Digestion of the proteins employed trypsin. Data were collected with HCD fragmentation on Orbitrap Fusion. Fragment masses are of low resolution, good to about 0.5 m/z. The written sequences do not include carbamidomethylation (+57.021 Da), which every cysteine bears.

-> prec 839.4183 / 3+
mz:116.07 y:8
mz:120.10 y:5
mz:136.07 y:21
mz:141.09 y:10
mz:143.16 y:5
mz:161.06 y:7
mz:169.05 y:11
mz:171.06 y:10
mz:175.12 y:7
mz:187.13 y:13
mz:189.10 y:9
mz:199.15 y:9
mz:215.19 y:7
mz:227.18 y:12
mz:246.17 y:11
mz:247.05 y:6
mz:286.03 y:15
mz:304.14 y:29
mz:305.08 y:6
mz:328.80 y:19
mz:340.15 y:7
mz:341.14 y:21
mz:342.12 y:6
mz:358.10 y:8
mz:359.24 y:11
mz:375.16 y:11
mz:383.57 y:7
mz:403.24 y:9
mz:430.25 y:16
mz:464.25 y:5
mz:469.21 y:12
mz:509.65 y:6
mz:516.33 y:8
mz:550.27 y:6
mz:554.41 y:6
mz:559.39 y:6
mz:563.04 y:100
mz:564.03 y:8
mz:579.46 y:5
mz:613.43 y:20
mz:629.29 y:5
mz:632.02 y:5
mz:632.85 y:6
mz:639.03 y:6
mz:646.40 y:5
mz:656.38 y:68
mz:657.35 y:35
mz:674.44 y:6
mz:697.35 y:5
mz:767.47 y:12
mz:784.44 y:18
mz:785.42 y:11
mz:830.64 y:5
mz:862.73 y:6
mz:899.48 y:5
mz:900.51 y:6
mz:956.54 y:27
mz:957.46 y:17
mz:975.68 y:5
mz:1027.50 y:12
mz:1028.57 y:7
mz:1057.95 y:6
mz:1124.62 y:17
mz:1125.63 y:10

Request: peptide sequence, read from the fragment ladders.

Since the precursor at m/z 839.4183 has charge 3+, its neutral mass is 2515.233 Da.

y series | from C-terminus | start H2O + H+ (19.018):
y1 175.12: +156.10 = R
y2 246.17: +71.05 = A
y3 359.24: +113.07 = L/I
y4 430.25: +71.01 = A
y5 559.39: +129.14 = E
y6 656.38: +96.99 = P
y7 784.44: +128.06 = K/Q
y8 899.48: +115.04 = D
y9 956.54: +57.06 = G
y10 1027.50: +70.96 = A
y11 1124.62: +97.12 = P
From the last y ion to the intact peptide (MH+): 1391.62 = a stretch of undetermined residues

The b series is read from the N-terminus and starts from a proton (1.007):
b2 189.10: +188.09 = perhaps G + M, or S + T (order unknown)
b3 304.14: +115.04 = D
b4 403.24: +99.10 = V
b5 550.27: +147.03 = F

Across the two ladders, b 550.27 to the complement of y 1124.62: 842.36 = a stretch of undetermined residues

The steps fix <gap 188.09>DVF<gap 842.36>PAGD(K/Q)PEALAR, where a mass stands for residues that they leave open. L is written for L/I.

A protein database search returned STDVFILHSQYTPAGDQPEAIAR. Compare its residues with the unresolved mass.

The gap of 188.09 is ST, calculated 188.080.
The gap of 842.36 is ILHSQYT, calculated 842.429.
Total: 2515.234 Da calculated, 2515.233 Da from the precursor.

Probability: 0.99
Assigned peaks: y1 (175.12), y2 (246.17), y3 (359.24), y4 (430.25), y5 (559.39), y6 (656.38), y6++ (328.80), y7 (784.44), y8 (899.48), y9 (956.54), y10 (1027.50), y11 (1124.62), y11++ (563.04), y12++ (613.43), b2 (189.10), b3 (304.14), b4 (403.24), b5 (550.27), y7-NH3 (767.47), b2-H2O (171.06), b3-H2O (286.03), a2 (161.06), a4 (375.16), immonium F (120.10), immonium Y (136.07), y6 isotope (657.35), y7 isotope (785.42), y9 isotope (957.46), y10 isotope (1028.57), y11 isotope (1125.63)